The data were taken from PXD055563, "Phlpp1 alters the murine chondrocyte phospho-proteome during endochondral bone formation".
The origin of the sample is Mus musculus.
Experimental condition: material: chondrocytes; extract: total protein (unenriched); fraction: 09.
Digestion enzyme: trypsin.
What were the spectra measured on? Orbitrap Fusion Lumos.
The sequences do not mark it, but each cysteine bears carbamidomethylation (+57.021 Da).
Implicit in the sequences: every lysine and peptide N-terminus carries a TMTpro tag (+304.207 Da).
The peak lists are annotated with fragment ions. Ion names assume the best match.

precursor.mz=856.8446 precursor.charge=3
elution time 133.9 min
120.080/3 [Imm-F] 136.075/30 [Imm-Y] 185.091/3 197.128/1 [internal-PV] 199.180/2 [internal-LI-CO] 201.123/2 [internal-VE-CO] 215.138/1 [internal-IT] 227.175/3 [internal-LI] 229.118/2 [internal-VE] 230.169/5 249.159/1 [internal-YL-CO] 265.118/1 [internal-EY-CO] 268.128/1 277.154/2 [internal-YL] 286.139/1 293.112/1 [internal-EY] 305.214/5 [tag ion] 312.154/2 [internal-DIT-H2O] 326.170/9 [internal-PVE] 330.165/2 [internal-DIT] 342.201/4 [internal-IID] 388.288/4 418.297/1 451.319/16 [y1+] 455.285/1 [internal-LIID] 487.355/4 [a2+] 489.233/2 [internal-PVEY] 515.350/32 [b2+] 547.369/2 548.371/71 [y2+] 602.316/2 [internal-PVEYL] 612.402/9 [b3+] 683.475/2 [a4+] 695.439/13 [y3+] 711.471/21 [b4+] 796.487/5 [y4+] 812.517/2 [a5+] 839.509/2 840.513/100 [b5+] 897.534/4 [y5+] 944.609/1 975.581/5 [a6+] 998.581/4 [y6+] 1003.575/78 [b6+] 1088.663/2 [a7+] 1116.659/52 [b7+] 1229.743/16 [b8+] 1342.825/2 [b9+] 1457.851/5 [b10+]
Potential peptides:
  PLPVEYLIIDITTTFPK - very high
Modified residues: only the fixed ones
Chemical formula: C111[13C]14H200N20[15N]4O32
Monoisotopic mass: 2567.5112 Da
Share of listed intensity explained: 96%
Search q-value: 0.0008
Taxon: Mus musculus
Observed mass: 2567.512 Da
Residues whose order the peaks leave open: P1-L2